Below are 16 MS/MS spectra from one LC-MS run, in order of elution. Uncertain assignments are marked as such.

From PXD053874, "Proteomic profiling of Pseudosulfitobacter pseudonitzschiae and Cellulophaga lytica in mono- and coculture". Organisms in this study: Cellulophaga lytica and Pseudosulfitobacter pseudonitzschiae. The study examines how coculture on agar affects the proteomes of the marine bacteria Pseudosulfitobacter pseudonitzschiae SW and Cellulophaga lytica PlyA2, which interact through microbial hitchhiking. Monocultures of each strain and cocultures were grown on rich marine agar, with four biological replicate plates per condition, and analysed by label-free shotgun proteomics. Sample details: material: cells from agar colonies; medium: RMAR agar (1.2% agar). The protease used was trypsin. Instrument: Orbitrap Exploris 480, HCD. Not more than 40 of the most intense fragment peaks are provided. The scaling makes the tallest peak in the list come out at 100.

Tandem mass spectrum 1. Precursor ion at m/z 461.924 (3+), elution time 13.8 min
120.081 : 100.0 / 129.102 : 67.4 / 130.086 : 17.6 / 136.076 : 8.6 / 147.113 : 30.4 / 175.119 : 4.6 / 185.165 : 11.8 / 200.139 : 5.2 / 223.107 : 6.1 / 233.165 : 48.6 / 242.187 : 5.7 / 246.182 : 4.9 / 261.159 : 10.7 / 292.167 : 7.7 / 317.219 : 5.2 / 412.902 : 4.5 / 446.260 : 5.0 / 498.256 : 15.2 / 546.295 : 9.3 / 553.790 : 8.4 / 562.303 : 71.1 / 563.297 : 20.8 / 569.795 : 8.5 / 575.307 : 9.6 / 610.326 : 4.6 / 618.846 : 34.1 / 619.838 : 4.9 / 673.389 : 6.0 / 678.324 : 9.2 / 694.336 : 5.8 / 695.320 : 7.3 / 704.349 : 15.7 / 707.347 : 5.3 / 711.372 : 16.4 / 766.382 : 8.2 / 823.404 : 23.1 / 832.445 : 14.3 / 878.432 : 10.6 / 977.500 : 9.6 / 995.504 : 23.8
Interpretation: FLKYKEEEAVK (almost certain)
Modifications: none | Calculated mass: 1382.7446 Da | Residues whose order the peaks leave open: none
Peak identities:
m/z 120.081: imm(F)
m/z 129.102: y1-H2O
m/z 130.086: y1-NH3
m/z 136.076: imm(Y)
m/z 147.113: y1
m/z 233.165: a2
m/z 242.187: internal LK
m/z 246.182: y2
m/z 261.159: b2
m/z 292.167: internal KY
m/z 317.219: y3
m/z 412.902: y10(3+)
m/z 446.260: y4
m/z 498.256: y8(2+)
m/z 553.790: y9-NH3(2+)
m/z 562.303: y9(2+)
m/z 569.795: b9(2+)
m/z 575.307: y5
m/z 610.326: b10-H2O(2+)
m/z 618.846: y10(2+)
m/z 704.349: y6
m/z 832.445: y7
m/z 977.500: y8-H2O
m/z 995.504: y8

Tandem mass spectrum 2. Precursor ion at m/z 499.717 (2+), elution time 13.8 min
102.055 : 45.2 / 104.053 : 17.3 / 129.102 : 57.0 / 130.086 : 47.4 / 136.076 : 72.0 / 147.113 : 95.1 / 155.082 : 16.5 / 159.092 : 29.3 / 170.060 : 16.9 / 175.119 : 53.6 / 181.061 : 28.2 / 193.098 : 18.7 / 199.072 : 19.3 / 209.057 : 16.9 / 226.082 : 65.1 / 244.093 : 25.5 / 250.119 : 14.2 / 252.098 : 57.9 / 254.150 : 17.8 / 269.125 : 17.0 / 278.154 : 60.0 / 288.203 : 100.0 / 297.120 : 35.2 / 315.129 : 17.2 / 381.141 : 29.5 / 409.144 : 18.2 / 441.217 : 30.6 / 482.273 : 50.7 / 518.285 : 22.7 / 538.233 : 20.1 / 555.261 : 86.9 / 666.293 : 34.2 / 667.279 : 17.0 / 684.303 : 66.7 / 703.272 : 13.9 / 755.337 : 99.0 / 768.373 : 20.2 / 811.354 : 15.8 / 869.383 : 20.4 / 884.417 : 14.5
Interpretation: ENAENYMK (almost certain)
Modifications: none | Calculated mass: 997.4175 Da | Residues whose order the peaks leave open: none
Peak identities:
m/z 102.055: a1
m/z 104.053: imm(M)
m/z 129.102: y1-H2O
m/z 130.086: y1-NH3
m/z 136.076: imm(Y)
m/z 147.113: y1
m/z 226.082: b2-H2O
m/z 244.093: b2
m/z 278.154: y2
m/z 297.120: b3-H2O
m/z 315.129: b3
m/z 441.217: y3
m/z 538.233: y4-NH3
m/z 555.261: y4
m/z 666.293: y5-H2O
m/z 667.279: y5-NH3
m/z 684.303: y5
m/z 703.272: b6-H2O
m/z 755.337: y6
m/z 869.383: y7

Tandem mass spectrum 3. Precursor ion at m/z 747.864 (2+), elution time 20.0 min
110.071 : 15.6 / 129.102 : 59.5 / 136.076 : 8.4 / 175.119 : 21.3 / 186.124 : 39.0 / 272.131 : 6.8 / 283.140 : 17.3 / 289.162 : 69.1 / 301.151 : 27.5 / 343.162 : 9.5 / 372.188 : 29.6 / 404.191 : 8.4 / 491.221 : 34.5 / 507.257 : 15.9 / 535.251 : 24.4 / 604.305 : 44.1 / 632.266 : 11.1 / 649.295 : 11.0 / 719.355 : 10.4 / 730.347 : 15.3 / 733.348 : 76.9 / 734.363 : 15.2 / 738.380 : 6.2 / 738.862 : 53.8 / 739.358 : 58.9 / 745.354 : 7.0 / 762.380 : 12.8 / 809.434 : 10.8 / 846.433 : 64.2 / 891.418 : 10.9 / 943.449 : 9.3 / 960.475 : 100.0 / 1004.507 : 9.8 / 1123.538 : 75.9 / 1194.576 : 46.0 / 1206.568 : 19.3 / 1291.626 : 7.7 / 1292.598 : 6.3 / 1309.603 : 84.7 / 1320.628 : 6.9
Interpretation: GKDAYNLELSDNR (almost certain)
Modifications: none | Calculated mass: 1493.7110 Da | Residues whose order the peaks leave open: none
Peak identities:
m/z 136.076: imm(Y)
m/z 175.119: y1
m/z 186.124: b2
m/z 283.140: b3-H2O
m/z 289.162: y2
m/z 301.151: b3
m/z 372.188: b4
m/z 404.191: y3
m/z 491.221: y4
m/z 507.257: a5
m/z 535.251: b5
m/z 604.305: y5
m/z 632.266: b6-NH3
m/z 649.295: b6
m/z 719.355: y12(2+)
m/z 733.348: y6
m/z 738.862: precursor-H2O(2+)
m/z 739.358: precursor-H2O(2+)+i
m/z 745.354: b7-NH3
m/z 762.380: b7
m/z 846.433: y7
m/z 891.418: b8
m/z 943.449: y8-NH3
m/z 960.475: y8
m/z 1004.507: b9
m/z 1123.538: y9
m/z 1194.576: y10
m/z 1206.568: b11
m/z 1309.603: y11

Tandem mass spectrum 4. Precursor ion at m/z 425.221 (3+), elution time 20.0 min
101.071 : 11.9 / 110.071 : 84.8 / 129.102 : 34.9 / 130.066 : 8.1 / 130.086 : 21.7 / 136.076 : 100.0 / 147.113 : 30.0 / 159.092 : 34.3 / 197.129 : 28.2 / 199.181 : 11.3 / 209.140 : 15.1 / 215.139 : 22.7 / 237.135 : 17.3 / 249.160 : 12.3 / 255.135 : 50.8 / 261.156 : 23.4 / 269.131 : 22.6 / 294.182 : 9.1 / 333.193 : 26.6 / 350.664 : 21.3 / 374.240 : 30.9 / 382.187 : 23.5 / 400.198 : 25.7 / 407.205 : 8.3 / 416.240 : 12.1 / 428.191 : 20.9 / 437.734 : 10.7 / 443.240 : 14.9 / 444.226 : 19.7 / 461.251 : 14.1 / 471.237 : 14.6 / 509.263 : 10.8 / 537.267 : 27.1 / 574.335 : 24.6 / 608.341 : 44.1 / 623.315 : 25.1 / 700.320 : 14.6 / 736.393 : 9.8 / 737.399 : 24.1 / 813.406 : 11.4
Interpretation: HVYHYIQWK (almost certain)
Modifications: none | Calculated mass: 1272.6404 Da | Residues whose order the peaks leave open: H1-V2
Peak identities:
m/z 101.071: imm(Q)
m/z 110.071: imm(H)
m/z 129.102: y1-H2O
m/z 130.086: y1-NH3
m/z 136.076: imm(Y)
m/z 147.113: y1
m/z 159.092: imm(W)
m/z 209.140: a2
m/z 237.135: b2
m/z 269.131: b4(2+)
m/z 333.193: y2
m/z 350.664: b5(2+)
m/z 382.187: b3-H2O
m/z 400.198: b3
m/z 407.205: b6(2+)
m/z 437.734: y6(2+)
m/z 443.240: y3-H2O
m/z 444.226: y3-NH3
m/z 461.251: y3
m/z 471.237: b7(2+)
m/z 574.335: y4
m/z 700.320: b5
m/z 737.399: y5
m/z 813.406: b6

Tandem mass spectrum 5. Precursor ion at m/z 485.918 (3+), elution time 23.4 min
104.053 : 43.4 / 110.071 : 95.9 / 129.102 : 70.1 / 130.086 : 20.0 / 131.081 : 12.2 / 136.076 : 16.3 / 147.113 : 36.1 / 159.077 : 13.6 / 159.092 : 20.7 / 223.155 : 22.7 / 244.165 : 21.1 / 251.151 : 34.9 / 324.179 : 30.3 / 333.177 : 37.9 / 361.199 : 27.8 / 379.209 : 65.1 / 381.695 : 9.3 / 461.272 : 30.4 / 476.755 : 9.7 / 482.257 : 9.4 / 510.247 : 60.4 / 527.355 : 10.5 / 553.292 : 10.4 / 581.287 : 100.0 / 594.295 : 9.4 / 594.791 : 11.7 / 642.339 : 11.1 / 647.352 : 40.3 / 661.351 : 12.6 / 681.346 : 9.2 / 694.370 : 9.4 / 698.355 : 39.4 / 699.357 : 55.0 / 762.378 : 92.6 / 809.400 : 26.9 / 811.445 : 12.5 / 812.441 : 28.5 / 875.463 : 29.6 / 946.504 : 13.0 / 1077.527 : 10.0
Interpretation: HLQMAIDWKGEK (almost certain)
Modifications: none | Calculated mass: 1454.7340 Da | Residues whose order the peaks leave open: H1-L2, G10-E11
Peak identities:
m/z 104.053: imm(M)
m/z 110.071: imm(H)
m/z 129.102: y1-H2O
m/z 130.086: y1-NH3
m/z 147.113: y1
m/z 159.092: imm(W)
m/z 223.155: a2
m/z 251.151: b2
m/z 324.179: y5(2+)
m/z 333.177: y3
m/z 361.199: b3-H2O
m/z 379.209: b3
m/z 381.695: y6(2+)
m/z 461.272: y4
m/z 482.257: a4
m/z 510.247: b4
m/z 553.292: a5
m/z 581.287: b5
m/z 594.295: y10-H2O(2+)
m/z 594.791: y10-NH3(2+)
m/z 647.352: y5
m/z 694.370: b6
m/z 762.378: y6
m/z 809.400: b7
m/z 875.463: y7
m/z 946.504: y8

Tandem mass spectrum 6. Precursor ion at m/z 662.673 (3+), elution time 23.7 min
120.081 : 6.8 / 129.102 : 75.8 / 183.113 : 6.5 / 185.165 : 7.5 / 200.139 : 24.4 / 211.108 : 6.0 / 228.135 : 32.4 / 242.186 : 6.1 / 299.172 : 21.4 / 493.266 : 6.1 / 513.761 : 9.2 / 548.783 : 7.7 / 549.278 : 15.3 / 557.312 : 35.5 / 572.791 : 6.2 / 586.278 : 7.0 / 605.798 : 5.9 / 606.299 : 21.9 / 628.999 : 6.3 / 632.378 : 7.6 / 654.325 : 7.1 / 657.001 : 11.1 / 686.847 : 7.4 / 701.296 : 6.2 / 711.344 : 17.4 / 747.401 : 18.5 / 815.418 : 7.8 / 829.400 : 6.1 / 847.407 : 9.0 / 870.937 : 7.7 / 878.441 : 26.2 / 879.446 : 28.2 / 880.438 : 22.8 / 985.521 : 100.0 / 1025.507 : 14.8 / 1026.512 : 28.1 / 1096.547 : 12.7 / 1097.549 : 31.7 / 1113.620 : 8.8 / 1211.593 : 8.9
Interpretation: NLEEKIDTTLKDHGC[+71.0371]AK (highly likely)
Peak identities:
m/z 129.102: y1-H2O
m/z 200.139: a2
m/z 211.108: b2-NH3
m/z 228.135: b2
m/z 513.761: b9-H2O(2+)
m/z 572.791: y10(2+)
m/z 586.278: y5
m/z 657.001: precursor-NH3(3+)
m/z 686.847: y12(2+)
m/z 815.418: y14(2+)
m/z 829.400: y7
m/z 870.937: y15-H2O(2+)
m/z 1026.512: b9-H2O
Likely co-fragmented peptide: INAFMDEVKTR, charge 2, m/z 662.34; its peaks: b3 299.172, y6 747.401, y7 878.441, y8 1025.507, y9 1096.547

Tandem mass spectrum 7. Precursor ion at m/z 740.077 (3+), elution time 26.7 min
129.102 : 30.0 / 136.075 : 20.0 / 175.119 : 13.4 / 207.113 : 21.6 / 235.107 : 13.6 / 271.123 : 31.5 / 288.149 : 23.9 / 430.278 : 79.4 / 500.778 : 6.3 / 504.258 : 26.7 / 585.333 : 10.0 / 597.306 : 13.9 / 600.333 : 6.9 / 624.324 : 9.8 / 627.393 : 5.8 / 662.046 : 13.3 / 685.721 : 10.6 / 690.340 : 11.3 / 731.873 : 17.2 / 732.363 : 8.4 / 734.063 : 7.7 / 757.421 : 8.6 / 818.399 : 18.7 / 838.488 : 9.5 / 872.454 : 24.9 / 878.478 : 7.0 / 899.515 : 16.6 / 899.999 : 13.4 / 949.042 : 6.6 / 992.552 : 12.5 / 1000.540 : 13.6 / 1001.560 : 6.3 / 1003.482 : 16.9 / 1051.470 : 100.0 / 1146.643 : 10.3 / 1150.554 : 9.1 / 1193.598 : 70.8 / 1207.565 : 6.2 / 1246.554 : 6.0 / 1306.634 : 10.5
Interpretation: YASVGDKIVVSVKDATPNGGIK (highly likely)
Modifications: none | Calculated mass: 2217.2005 Da | Residues whose order the peaks leave open: G5-V12, A15-T16, P17-K22
Peak identities:
m/z 129.102: y1-H2O
m/z 136.075: imm(Y)
m/z 207.113: a2
m/z 235.107: b2
m/z 500.778: y10(2+)
m/z 585.333: y6
m/z 685.721: y21(3+)
m/z 734.063: precursor-H2O(3+)
m/z 757.421: y8
m/z 872.454: y9
m/z 899.515: y18(2+)
m/z 949.042: y19(2+)
m/z 992.552: y20(2+)
m/z 1000.540: y10
Likely co-fragmented peptide: MRPSMYIGDVGVR, charge 2, m/z 740.88; its peaks: y1 175.119, b2 288.149, y4 430.278, y8 878.478, b9 1051.470, y11 1193.598, b11 1207.565, b12 1306.634

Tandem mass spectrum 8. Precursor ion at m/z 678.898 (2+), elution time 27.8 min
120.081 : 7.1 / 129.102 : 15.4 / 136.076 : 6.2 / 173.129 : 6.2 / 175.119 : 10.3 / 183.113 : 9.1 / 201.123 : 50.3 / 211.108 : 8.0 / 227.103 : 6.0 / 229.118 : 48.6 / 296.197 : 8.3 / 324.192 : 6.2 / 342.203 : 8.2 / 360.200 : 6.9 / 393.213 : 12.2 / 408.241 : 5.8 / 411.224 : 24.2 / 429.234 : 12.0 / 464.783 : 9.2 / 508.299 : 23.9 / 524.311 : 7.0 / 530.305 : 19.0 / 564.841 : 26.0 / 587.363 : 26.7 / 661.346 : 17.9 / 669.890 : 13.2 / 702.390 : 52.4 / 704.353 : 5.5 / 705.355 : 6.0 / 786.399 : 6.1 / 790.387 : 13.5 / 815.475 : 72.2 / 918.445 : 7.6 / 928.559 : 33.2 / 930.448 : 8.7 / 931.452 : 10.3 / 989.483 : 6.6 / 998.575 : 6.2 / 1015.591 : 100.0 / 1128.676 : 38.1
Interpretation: EVISLIDNGKLR (almost certain)
Modifications: none | Calculated mass: 1355.7773 Da | Residues whose order the peaks leave open: E1-V2, N8-L11
Peak identities:
m/z 175.119: y1
m/z 201.123: a2
m/z 211.108: b2-H2O
m/z 229.118: b2
m/z 324.192: b3-H2O
m/z 342.203: b3
m/z 408.241: y7(2+)
m/z 411.224: b4-H2O
m/z 429.234: b4
m/z 464.783: y8(2+)
m/z 508.299: y9(2+)
m/z 524.311: b5-H2O
m/z 564.841: y10(2+)
m/z 587.363: y5
m/z 669.890: precursor-H2O(2+)
m/z 702.390: y6
m/z 815.475: y7
m/z 928.559: y8
m/z 1015.591: y9
m/z 1128.676: y10
Likely co-fragmented peptide: KHFQYPEIAQEMGIQGR, charge 3, m/z 678.01; its peaks: y3 360.200, y5 530.305, y6 661.346, b5 704.353, y7 790.387, y8 918.445, b7 930.448, y9 989.483

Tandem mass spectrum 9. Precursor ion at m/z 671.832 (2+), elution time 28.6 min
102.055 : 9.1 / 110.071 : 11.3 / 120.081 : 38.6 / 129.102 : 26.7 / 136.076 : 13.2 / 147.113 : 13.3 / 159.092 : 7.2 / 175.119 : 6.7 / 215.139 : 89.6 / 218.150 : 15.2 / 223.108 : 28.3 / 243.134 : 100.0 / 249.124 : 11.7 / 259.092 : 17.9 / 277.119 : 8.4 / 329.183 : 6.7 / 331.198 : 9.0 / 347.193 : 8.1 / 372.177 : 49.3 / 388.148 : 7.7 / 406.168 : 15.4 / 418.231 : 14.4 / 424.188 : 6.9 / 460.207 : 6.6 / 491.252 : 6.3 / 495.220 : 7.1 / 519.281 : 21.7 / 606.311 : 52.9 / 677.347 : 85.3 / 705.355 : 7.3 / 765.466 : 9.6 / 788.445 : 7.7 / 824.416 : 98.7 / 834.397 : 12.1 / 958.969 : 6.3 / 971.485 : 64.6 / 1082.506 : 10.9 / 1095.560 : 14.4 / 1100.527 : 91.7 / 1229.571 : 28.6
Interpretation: IEEFFASTAEAK (almost certain)
Modifications: none | Calculated mass: 1341.6452 Da | Residues whose order the peaks leave open: none
Peak identities:
m/z 102.055: imm(E)
m/z 120.081: imm(F)
m/z 129.102: y1-H2O
m/z 147.113: y1
m/z 215.139: a2
m/z 218.150: y2
m/z 243.134: b2
m/z 249.124: internal EF-CO
m/z 259.092: internal EE
m/z 277.119: internal EF
m/z 329.183: y3-H2O
m/z 347.193: y3
m/z 372.177: b3
m/z 418.231: y4
m/z 424.188: internal EFF
m/z 519.281: y5
m/z 606.311: y6
m/z 677.347: y7
m/z 824.416: y8
m/z 971.485: y9
m/z 1100.527: y10
m/z 1229.571: y11

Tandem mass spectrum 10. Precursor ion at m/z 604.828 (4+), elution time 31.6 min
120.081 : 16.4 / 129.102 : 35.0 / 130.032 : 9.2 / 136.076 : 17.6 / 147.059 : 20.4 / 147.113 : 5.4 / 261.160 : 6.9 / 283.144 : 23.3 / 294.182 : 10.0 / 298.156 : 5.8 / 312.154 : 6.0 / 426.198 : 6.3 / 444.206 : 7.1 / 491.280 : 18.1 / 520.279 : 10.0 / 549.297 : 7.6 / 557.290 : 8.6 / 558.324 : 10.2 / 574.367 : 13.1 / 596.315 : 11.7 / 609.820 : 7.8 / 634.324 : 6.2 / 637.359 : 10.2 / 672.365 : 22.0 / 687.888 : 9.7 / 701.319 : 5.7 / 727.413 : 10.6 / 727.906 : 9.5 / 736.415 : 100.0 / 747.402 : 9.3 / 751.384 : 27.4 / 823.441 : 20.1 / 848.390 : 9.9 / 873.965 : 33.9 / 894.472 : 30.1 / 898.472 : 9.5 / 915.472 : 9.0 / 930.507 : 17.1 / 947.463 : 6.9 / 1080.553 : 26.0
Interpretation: INDTLLTC[+71.0371]PTSDRILDGITRK (highly likely)
Peak identities:
m/z 129.102: y1-H2O
m/z 147.113: y1
m/z 426.198: b4-H2O
m/z 444.206: b4
m/z 491.280: y13(3+)
m/z 549.297: y14(3+)
m/z 557.290: b5
m/z 574.367: y5
m/z 637.359: y11(2+)
m/z 672.365: y6-NH3
m/z 687.888: y12(2+)
m/z 727.413: y13-H2O(2+)
m/z 727.906: y13-NH3(2+)
m/z 736.415: y13(2+)
m/z 751.384: b13(2+)
m/z 823.441: y14(2+)
m/z 873.965: y15(2+)
m/z 930.507: y16(2+)

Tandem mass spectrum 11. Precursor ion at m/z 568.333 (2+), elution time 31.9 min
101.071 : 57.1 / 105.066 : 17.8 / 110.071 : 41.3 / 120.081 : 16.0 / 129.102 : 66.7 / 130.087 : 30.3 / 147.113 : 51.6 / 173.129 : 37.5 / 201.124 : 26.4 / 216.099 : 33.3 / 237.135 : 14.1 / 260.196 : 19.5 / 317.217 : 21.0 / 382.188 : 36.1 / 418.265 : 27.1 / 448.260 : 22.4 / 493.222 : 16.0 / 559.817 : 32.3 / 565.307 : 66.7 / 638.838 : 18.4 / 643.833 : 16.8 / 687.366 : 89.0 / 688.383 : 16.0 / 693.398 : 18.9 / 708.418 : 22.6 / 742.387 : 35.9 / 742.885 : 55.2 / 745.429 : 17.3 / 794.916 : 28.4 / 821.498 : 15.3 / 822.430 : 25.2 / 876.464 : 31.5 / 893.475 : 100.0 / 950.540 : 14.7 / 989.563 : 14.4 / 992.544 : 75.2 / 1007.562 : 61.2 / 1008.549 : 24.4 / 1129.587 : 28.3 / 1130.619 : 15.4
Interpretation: KGELFIGMLK (almost certain)
Modifications: none | Calculated mass: 1134.6471 Da | Residues whose order the peaks leave open: F5-I6
Peak identities:
m/z 120.081: imm(F)
m/z 129.102: y1-H2O
m/z 130.087: y1-NH3
m/z 147.113: y1
m/z 260.196: y2
m/z 448.260: y4
m/z 559.817: precursor-NH3(2+)
m/z 708.418: y6
m/z 745.429: b7
m/z 821.498: y7
m/z 876.464: b8
m/z 950.540: y8
m/z 989.563: b9
m/z 1007.562: y9

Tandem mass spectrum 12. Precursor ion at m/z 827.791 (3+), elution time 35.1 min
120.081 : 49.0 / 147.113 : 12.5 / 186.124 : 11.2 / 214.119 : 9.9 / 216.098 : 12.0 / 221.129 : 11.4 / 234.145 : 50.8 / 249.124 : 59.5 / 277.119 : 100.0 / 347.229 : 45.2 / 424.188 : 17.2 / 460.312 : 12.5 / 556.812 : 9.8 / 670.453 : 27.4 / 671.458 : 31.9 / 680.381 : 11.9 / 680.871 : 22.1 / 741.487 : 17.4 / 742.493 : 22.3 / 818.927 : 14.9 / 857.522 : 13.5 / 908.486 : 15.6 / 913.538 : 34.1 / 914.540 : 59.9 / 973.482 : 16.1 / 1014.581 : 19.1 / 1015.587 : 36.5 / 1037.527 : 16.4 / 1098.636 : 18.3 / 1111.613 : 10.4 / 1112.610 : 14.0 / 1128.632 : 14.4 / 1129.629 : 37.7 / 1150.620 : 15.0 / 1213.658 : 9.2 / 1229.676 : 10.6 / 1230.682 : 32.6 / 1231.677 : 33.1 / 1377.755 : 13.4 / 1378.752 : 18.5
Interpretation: RAESGMIIDPVTLPLNSVVRDAK (about even)
Peak identities:
m/z 147.113: y1
m/z 973.482: b9
m/z 1098.636: y10

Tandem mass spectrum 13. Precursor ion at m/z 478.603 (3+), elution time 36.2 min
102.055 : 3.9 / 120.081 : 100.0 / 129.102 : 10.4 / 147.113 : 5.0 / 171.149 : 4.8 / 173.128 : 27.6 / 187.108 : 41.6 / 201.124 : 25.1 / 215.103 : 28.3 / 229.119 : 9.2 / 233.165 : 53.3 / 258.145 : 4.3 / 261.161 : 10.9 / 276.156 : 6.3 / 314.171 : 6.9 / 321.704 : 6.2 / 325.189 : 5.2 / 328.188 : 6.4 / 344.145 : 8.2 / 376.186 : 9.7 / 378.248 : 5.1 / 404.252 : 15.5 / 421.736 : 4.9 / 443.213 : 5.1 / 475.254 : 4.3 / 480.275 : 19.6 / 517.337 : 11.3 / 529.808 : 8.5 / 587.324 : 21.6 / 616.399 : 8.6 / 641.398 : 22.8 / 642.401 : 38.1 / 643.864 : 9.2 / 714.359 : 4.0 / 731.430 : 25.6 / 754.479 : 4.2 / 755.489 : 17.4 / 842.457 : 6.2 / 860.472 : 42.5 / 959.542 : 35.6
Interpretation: FLDVVEDVIKEK (almost certain)
Modifications: none | Calculated mass: 1432.7813 Da | Residues whose order the peaks leave open: none
Peak identities:
m/z 102.055: imm(E)
m/z 120.081: imm(F)
m/z 129.102: y1-H2O
m/z 147.113: y1
m/z 187.108: internal DV-CO
m/z 201.124: internal LD-CO
m/z 215.103: internal DV
m/z 229.119: internal LD
m/z 233.165: a2
m/z 258.145: y2-H2O
m/z 261.161: b2
m/z 276.156: y2
m/z 314.171: internal DVV
m/z 328.188: internal LDV
m/z 344.145: internal VED
m/z 376.186: b3
m/z 404.252: y3
m/z 421.736: y7-H2O(2+)
m/z 443.213: internal DVVE
m/z 475.254: b4
m/z 480.275: y8(2+)
m/z 517.337: y4
m/z 529.808: y9(2+)
m/z 587.324: y10(2+)
m/z 616.399: y5
m/z 643.864: y11(2+)
m/z 731.430: y6
m/z 842.457: y7-H2O
m/z 860.472: y7
m/z 959.542: y8

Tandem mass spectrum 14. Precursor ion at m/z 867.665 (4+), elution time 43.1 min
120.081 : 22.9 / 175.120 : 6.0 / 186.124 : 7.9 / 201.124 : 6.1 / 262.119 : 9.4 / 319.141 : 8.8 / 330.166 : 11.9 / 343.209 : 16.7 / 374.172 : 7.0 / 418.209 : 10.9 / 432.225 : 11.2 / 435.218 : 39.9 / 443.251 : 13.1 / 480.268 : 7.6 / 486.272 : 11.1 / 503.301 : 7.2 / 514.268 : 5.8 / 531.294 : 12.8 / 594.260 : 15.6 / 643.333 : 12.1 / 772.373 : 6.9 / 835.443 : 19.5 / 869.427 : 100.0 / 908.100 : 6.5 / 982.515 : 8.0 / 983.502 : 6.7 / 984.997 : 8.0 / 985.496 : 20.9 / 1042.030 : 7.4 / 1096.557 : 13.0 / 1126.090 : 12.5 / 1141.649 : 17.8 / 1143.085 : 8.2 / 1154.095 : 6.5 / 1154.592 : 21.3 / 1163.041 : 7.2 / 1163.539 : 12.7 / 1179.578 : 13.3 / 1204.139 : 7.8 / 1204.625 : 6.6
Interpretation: IGFNVSEGPEIEDDWHNFTALNLPEYHPAR (highly likely)
Modifications: none | Calculated mass: 3466.6218 Da | Residues whose order the peaks leave open: I1-N4, S6-I11, E12-L21, P28-A29
Peak identities:
m/z 120.081: imm(F)
m/z 175.120: y1
m/z 262.119: internal FN
m/z 319.141: internal GFN
m/z 343.209: y3
m/z 418.209: internal GFNV
m/z 432.225: b4
m/z 435.218: y7(2+)
m/z 480.268: y4
m/z 503.301: a5
m/z 514.268: b5-NH3
m/z 531.294: b5
m/z 643.333: y5
m/z 772.373: y6
m/z 869.427: y7
m/z 982.515: y8
m/z 1096.557: y9
m/z 1163.041: y19(2+)
m/z 1163.539: y19(2+)+i

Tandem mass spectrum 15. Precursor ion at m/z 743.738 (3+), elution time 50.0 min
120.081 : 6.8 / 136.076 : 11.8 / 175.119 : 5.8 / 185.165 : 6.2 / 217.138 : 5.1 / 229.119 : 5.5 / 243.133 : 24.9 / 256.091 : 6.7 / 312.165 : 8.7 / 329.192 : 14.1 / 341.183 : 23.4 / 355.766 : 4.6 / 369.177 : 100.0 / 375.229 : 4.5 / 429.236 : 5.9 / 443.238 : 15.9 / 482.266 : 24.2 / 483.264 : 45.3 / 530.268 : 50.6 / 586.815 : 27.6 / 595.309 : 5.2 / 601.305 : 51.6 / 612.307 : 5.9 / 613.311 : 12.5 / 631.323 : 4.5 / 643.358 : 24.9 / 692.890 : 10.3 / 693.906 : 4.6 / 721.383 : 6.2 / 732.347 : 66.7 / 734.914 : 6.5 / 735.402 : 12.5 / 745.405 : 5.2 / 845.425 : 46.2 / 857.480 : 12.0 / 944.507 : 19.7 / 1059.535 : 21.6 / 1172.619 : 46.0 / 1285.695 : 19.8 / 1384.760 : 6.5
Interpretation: IDLSPKEFELLVLMASNPGR (almost certain)
Modifications: none | Calculated mass: 2228.1875 Da | Residues whose order the peaks leave open: I1-D2, L3-S4, P5-E9, P18-G19
Peak identities:
m/z 120.081: imm(F)
m/z 175.119: y1
m/z 229.119: b2
m/z 243.133: internal EL
m/z 312.165: y3-NH3
m/z 329.192: y3
m/z 429.236: b4
m/z 443.238: y4
m/z 530.268: y5
m/z 586.815: b10(2+)
m/z 601.305: y6
m/z 643.358: b11(2+)
m/z 692.890: b12(2+)
m/z 732.347: y7
m/z 845.425: y8
m/z 944.507: y9
m/z 1059.535: b9
m/z 1172.619: b10
m/z 1285.695: b11
m/z 1384.760: b12

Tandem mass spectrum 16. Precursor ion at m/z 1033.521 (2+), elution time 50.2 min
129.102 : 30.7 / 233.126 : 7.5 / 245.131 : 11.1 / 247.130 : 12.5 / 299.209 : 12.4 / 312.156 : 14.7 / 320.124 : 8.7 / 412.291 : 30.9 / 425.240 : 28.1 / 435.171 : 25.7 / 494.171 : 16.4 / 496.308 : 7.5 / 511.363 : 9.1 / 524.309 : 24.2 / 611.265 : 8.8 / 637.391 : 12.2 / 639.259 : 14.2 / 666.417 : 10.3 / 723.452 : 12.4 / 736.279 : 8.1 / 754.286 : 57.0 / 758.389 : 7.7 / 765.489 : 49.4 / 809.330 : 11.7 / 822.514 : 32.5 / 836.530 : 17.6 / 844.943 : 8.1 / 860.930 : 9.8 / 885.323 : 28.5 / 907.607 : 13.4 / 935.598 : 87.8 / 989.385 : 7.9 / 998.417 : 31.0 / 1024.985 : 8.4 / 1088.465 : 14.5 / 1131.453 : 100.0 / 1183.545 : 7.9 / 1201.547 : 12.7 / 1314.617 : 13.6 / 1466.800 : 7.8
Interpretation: GIKIPDVLVPYC[+71.0371]GFDMID (highly likely)
Peak identities:
m/z 247.130: y2
m/z 299.209: b3
m/z 312.156: internal PDV
m/z 320.124: internal GFD
m/z 412.291: b4
m/z 425.240: internal IPDV
m/z 435.171: internal PYC[+71.0371]
m/z 494.171: internal C[+71.0371]GFD
m/z 524.309: internal PDVLV
m/z 639.259: internal PYC[+71.0371]GF
m/z 754.286: internal PYC[+71.0371]GFD
m/z 836.530: b8
m/z 844.943: b15(2+)
m/z 907.607: a9
m/z 935.598: b9
m/z 1131.453: y9